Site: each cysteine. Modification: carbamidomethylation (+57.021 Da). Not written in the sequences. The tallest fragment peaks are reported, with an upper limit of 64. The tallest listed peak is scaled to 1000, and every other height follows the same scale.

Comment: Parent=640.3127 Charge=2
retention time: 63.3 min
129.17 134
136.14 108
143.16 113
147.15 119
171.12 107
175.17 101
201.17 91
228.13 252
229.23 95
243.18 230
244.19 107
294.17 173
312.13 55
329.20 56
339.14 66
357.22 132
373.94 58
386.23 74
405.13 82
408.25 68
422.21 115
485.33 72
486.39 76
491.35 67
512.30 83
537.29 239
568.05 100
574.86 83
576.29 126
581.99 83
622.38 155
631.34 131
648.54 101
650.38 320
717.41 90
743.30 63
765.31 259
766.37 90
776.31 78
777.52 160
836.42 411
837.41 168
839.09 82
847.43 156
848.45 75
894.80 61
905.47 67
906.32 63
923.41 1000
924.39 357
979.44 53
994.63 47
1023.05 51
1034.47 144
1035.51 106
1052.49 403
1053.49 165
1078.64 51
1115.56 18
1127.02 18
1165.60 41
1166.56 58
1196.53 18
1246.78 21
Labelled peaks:
147.15  y1
294.17  y2
422.21  y3
537.29  y4
650.38  y5
765.31  y6
836.42  y7
923.41  y8
1052.49  y9
1165.60  y10
228.13  b3
357.22  b4
743.30  b8
129.17  y1-H2O
405.13  y3-NH3
905.47  y8-H2O
1034.47  y9-H2O
339.14  b4-H2O
1115.56  b11-H2O
329.20  a4
631.34  p-H2O++
766.37  y6 13C
837.41  y7 13C
924.39  y8 13C
1053.49  y9 13C
Top candidate: GGLESADIDQFK (prob. 0.99)
Modified residues: none; Molecular formula: C55H86N14O21; Bond coverage: 10 of 11; From protein: Transferrin receptor protein 1 (tfr1a, Q5MPX4); Species: Danio rerio; Observed mass: 1278.611 Da

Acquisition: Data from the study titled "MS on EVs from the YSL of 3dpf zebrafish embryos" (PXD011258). Derived from Danio rerio. Experimental condition: material: extracellular vesicles. Proteins were digested with trypsin. Data were collected with HCD fragmentation on LTQ Orbitrap. Expect fragment mass errors of up to 0.5 m/z.